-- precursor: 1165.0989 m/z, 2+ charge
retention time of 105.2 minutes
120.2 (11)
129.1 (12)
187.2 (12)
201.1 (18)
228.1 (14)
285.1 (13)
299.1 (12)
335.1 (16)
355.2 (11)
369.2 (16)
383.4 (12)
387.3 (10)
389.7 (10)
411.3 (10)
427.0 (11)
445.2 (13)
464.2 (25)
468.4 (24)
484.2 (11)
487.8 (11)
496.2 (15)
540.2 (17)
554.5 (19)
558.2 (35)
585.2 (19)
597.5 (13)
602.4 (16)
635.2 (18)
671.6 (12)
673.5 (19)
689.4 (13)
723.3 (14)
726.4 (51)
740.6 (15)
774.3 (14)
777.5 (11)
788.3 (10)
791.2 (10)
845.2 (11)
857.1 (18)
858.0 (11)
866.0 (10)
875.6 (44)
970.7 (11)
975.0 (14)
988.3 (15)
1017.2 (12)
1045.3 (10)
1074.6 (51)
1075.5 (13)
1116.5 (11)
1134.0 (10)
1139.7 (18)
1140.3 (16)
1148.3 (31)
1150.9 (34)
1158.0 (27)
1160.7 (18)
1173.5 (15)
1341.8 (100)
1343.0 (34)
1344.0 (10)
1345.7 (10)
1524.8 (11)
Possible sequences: {"SVLSVEEMLPAVAQGALGIEC[+57.0215]R": "strong, 90%"}
Chemical formula: C99H169N27O33S2 | Calculated mass: 2328.1818 Da | Explained intensity: 37% | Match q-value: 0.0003 | Protein match: Porphobilinogen deaminase (hemC, A0AAX3WET6) | Protein's organism: Methylorubrum extorquens | Stretches of unproven order: S1-V2, L3-S4, V5-L9, P10-A11, A13-I19, C21-R22
Peak annotations:
120.2 (11) <?>
129.1 (12) <?>
187.2 (12) <b(2)>
201.1 (18) <?>
228.1 (14) <?>
285.1 (13) <?>
299.1 (12) <?>
335.1 (16) <y(2)>
355.2 (11) <?>
369.2 (16) <b(4)-H2O>
383.4 (12) <?>
387.3 (10) <b(4)>
389.7 (10) <?>
411.3 (10) <?>
427.0 (11) <?>
445.2 (13) <?>
464.2 (25) <y(3)>
468.4 (24) <b(5)-H2O>
484.2 (11) <?>
487.8 (11) <?>
496.2 (15) <?>
540.2 (17) <?>
554.5 (19) <?>
558.2 (35) <?>
585.2 (19) <?>
597.5 (13) <b(6)-H2O>
602.4 (16) <?>
635.2 (18) <?>
671.6 (12) <y(13)²⁺>
673.5 (19) <?>
689.4 (13) <?>
723.3 (14) <?>
726.4 (51) <b(7)-H2O>
740.6 (15) <?>
774.3 (14) <?>
777.5 (11) <?>
788.3 (10) <?>
791.2 (10) <?>
845.2 (11) <?>
857.1 (18) <?>
858.0 (11) <?>
866.0 (10) <?>
875.6 (44) <y(8) or b(8)>
970.7 (11) <b(9)-H2O>
975.0 (14) <?>
988.3 (15) <b(9)>
1017.2 (12) <?>
1045.3 (10) <?>
1074.6 (51) <y(10)>
1075.5 (13) <y(10) M+1>
1116.5 (11) <?>
1134.0 (10) <?>
1139.7 (18) <?>
1140.3 (16) <?>
1148.3 (31) <?>
1150.9 (34) <?>
1158.0 (27) <?>
1160.7 (18) <?>
1173.5 (15) <y(11)>
1341.8 (100) <y(13)>
1343.0 (34) <?>
1344.0 (10) <?>
1345.7 (10) <?>
1524.8 (11) <?>

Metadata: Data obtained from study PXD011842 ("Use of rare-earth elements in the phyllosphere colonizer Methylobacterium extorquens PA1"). The sample was obtained from Methylorubrum extorquens PA1. Digestion was done with trypsin. Fragmentation: HCD; instrument: Orbitrap Fusion. MS2 resolution: low (0.5 m/z tolerance).